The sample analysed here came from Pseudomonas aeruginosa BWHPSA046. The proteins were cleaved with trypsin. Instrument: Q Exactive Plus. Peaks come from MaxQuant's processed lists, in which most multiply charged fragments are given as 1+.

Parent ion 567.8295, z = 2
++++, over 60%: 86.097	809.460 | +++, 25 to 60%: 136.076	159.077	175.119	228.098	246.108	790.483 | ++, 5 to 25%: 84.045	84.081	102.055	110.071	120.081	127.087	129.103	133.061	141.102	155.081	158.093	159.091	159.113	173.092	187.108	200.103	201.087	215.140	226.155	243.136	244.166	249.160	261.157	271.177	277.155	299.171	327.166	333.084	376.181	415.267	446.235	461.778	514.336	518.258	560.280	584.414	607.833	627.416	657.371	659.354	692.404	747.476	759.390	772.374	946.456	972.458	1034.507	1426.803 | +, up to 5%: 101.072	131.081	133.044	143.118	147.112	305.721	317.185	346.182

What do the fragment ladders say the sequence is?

At charge 2+, a precursor m/z of 567.8295 gives a neutral mass of 1133.644 Da.

With water plus a proton (19.018) as the starting point, the y ladder from the C-terminus reads:
y1 147.112: +128.094 = K
y2 244.166: +97.054 = P
y3 415.267: +171.101 = K(+43.01)
y4 514.336: +99.069 = V
y5 627.416: +113.080 = L/I
y6 790.483: +163.067 = Y
What remains between the final y ion and the whole peptide (MH+)? 344.17 = a gap of unknown composition

b-ion series, N-terminus onward, starting at 1.007 (a proton):
b2 159.077: +158.070 = a gap that may be A + S, or G + T (this step gives no order)
b3 246.108: +87.031 = S

b 246.108 plus y 790.483 differs from the neutral mass plus two protons by 99.07 = V

What the steps support is {158.070}SVYLVK(+43.01)PK; they leave the rest open. L is written for L/I.

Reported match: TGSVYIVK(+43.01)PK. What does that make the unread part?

The gap of 158.070 is TG, calculated 158.069.
Calculated mass 1133.644 Da; observed 1133.644 Da.

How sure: 90%
Marked peaks:
84.081,imm K-NH3
86.097,imm L/I
129.103,y1-H2O
131.081,a2
136.076,imm Y
147.112,y1
159.077,b2
226.155,y2-H2O
228.098,b3-H2O
244.166,y2
246.108,b3
327.166,b4-H2O
415.267,y3
514.336,y4
627.416,y5
790.483,y6